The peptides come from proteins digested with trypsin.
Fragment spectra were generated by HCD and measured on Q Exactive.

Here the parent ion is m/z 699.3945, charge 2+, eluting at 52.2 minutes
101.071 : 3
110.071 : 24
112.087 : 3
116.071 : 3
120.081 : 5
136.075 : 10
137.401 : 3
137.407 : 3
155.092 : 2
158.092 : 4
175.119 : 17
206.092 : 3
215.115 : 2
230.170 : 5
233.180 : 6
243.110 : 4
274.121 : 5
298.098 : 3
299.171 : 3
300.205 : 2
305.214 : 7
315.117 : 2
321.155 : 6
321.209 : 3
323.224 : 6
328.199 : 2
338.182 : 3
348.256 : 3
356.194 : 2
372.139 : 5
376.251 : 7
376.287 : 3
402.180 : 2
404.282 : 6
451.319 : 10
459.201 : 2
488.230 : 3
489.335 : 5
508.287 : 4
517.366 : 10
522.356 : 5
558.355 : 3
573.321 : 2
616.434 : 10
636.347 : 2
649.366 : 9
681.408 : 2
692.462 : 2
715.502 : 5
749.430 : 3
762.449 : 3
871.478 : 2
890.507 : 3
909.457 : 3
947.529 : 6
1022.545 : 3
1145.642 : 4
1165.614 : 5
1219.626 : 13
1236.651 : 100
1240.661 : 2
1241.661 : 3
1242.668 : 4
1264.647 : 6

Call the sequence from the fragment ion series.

The 2+ precursor ion, m/z 699.3945, has neutral mass 1396.774 Da.

From the C-terminus, the y series, with water plus one proton (19.018) as its origin:
y1 175.119: +156.101 = R
y2 338.182: +163.063 = Y
y4 508.287: +170.105 = a gap that fits A + V, or G + L/I (order open)
y5 636.347: +128.060 = Q
y6 749.430: +113.083 = L/I
y7 909.457: +160.027 = C(+57.02)
y8 1022.545: +113.088 = L/I
From the end of the y ladder to the whole peptide (MH+): 375.24 = A with the terminal +304.21

b series read N-terminus first; origin at a proton (1.007):
b1 376.251: +375.244 = A with the terminal +304.21
b2 489.335: +113.084 = L/I
b3 649.366: +160.031 = C(+57.02)
b4 762.449: +113.083 = L/I
b5 890.507: +128.058 = Q
b6 947.529: +57.022 = G
Mass difference, last b ion to MH+ minus H2O: 432.24 = a gap (residues unknown)

Joining the ladders at b 947.529 and y 338.182: 113.08 = L/I

The match is the peptide (tmtpro)-ALC(cam)LQGIYR. Its calculated mass is 1396.782 Da. These steps cannot tell L from I.

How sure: 90%
Labelled peaks:
175.119,y1
338.182,y2
508.287,y4
636.347,y5
749.430,y6
909.457,y7
1022.545,y8
376.251,b1
489.335,b2
649.366,b3
762.449,b4
890.507,b5
947.529,b6
158.092,y1-NH3
321.155,y2-NH3
348.256,a1
299.171,internal LQG
402.180,internal C(cam)LQ
459.201,internal C(cam)LQG
101.071,imm(Q)
112.087,imm(R-NH3)
136.075,imm(Y)
305.214,cleaved tag